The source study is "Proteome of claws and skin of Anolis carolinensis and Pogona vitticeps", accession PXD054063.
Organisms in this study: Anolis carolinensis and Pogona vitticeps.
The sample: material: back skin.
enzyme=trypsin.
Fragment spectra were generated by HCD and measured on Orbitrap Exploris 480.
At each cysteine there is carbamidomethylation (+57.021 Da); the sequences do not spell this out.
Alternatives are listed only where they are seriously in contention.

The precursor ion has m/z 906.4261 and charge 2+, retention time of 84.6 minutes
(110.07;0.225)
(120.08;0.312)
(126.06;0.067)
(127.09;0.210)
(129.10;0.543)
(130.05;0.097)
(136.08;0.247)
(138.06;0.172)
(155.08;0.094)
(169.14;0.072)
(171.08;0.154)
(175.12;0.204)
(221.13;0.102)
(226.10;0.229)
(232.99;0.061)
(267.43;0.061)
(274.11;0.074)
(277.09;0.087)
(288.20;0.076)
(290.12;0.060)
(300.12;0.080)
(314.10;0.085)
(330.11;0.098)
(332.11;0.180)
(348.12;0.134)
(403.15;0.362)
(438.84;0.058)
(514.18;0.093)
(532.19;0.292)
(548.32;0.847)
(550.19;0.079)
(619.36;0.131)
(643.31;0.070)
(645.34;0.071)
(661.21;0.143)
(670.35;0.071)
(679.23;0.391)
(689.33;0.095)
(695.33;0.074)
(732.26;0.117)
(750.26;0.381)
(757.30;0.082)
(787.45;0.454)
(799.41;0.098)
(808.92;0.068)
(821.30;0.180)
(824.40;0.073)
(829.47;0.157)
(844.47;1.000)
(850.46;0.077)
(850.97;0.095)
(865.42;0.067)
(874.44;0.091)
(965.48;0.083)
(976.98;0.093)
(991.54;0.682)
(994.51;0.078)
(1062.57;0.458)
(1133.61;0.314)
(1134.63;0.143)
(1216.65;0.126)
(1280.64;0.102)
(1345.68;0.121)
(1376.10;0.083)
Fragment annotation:
m/z 175.12: y1
m/z 288.20: y2
m/z 548.32: y4
m/z 619.36: y5
m/z 787.45: y7
m/z 844.47: y8
m/z 991.54: y9
m/z 1062.57: y10
m/z 1133.61: y11
m/z 1280.64: y12
m/z 130.05: b1
m/z 332.11: b3
m/z 403.15: b4
m/z 532.19: b5
m/z 679.23: b6
m/z 750.26: b7
m/z 821.30: b8
m/z 1216.65: y12-CH4SO
m/z 314.10: b3-H2O
m/z 514.18: b5-H2O
m/z 661.21: b6-H2O
m/z 732.26: b7-H2O
m/z 757.30: b8-CH4SO
m/z 127.09: internal GP-CO
m/z 155.08: internal GP
m/z 274.11: internal SDA
m/z 277.09: internal EM(+15.99)
m/z 330.11: internal AEM(+15.99)-H2O
m/z 348.12: internal AEM(+15.99)
m/z 120.08: imm. F
m/z 136.08: imm. Y
Proposed peptide: (+42.01)-SSDAEM(+15.99)AAFGPAAPYLR
P(correct): 0.99
PTMs: acetylation on the N-terminus and oxidation on M6
Chemical formula: C79H118N20O27S
Theoretical neutral mass: 1810.8196 Da
Error: +10.0 ppm
Cleavages seen: 13 of 16